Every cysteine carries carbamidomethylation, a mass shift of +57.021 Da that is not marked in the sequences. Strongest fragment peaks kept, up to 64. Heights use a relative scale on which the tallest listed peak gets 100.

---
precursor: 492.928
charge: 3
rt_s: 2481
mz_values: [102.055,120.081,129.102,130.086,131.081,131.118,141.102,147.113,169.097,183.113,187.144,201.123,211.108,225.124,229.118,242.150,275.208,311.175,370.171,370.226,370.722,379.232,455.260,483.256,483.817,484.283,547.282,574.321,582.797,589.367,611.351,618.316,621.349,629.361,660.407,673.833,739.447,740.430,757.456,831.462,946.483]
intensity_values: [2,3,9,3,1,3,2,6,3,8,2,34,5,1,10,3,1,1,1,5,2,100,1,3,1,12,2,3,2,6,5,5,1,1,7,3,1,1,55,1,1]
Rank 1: LQAAFDEKPQTTK
Match confidence: probable, 90%
PTMs: none; Formula: C65H105N17O22; Backbone bonds with an ion: 7 of 12; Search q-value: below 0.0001; Observed mass: 1475.762 Da
Explained peaks:
y1-H2O 129.102
y1 147.113
y11++ 618.316
y5 574.321
b2 242.150
immonium F 120.081
y12-NH3++ 673.833
y1-NH3 130.086
y9++ 547.282
immonium E 102.055
y10++ 582.797
y8 946.483
y7 831.462
b2-NH3 225.124

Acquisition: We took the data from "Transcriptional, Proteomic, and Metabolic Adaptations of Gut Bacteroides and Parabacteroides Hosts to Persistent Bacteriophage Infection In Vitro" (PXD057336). The study asks how gut Bacteroides and Parabacteroides hosts adapt to persistent phage infection (crAss-like and other phages), allowing phage and host to coexist. Four phage-host pairs were serially co-cultured with phage, or without phage as controls, for 5 days in FAB medium, with 4 biological replicates each. Cell pellets and culture supernatants were collected at mid-log phase on day 5 for proteomics. Enzyme used for proteolysis: trypsin. Fragment spectra were generated by HCD and measured on Orbitrap Exploris 480.